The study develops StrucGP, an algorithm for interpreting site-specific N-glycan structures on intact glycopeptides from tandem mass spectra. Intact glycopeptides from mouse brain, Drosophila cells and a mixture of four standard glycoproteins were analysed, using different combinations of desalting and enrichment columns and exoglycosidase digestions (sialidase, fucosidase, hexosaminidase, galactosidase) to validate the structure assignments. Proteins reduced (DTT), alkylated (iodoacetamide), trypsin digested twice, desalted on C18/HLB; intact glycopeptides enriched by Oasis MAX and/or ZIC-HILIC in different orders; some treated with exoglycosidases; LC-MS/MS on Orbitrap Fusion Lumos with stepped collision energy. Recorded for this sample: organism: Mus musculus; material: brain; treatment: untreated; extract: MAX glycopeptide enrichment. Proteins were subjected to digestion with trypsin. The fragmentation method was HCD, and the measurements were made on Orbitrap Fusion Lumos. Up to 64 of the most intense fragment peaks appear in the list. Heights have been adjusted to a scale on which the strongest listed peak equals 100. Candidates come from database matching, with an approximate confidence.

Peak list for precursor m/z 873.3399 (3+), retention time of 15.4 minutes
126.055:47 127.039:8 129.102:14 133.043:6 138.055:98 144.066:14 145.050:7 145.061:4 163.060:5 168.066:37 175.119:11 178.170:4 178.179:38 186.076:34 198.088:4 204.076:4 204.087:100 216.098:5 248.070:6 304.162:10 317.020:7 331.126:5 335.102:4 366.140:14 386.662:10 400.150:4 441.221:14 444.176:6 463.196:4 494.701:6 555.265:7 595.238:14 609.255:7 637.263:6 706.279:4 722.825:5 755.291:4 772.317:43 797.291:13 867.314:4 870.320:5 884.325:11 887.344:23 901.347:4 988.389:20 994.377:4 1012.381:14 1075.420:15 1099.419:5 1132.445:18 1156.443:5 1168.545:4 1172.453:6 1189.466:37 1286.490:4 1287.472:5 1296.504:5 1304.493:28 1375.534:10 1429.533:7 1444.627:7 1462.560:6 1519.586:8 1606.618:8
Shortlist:
1. KSSC[Carbamidomethyl]SSC[Carbamidomethyl]SQSGSADGGSTN[Deamidated]GC[Carbamidomethyl]NHER | 99%
Modifications: carbamidomethylation on C4, carbamidomethylation on C7, deamidation on N19 and carbamidomethylation on C21; Chemical formula: C94H152N36O46S3; Monoisotopic mass: 2616.9824 Da; Cleavages seen: 19 of 24; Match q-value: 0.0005; Taxon: Mus musculus
Interpreted peaks:
  133.043 Imm-C(cam)
  145.061 SG internal
  175.119 y1
  198.088 SQ-H2O internal
  216.098 SQ internal
  248.070 SC[Carbamidomethyl] internal
  304.162 y2
  331.126 GSAD internal
  335.102 SSC[Carbamidomethyl] internal
  386.662 y6²⁺
  441.221 y3
  444.176 y7²⁺
  463.196 b4
  494.701 y8²⁺
  555.265 y4
  595.238 y11²⁺
  637.263 b6
  755.291 y6-NH3
  772.317 y6
  797.291 b7
  870.320 y7-NH3
  884.325 b8
  887.344 y7
  988.389 y8
  994.377 b9-H2O
  1012.381 b9
  1075.420 y9
  1099.419 b10
  1132.445 y10
  1156.443 b11
  1189.466 y11
  1286.490 y12-H2O
  1287.472 y12-NH3
  1296.504 b13-H2O
  1304.493 y12
  1375.534 y13
  1429.533 b14
  1462.560 y14
  1519.586 y15
  1606.618 y16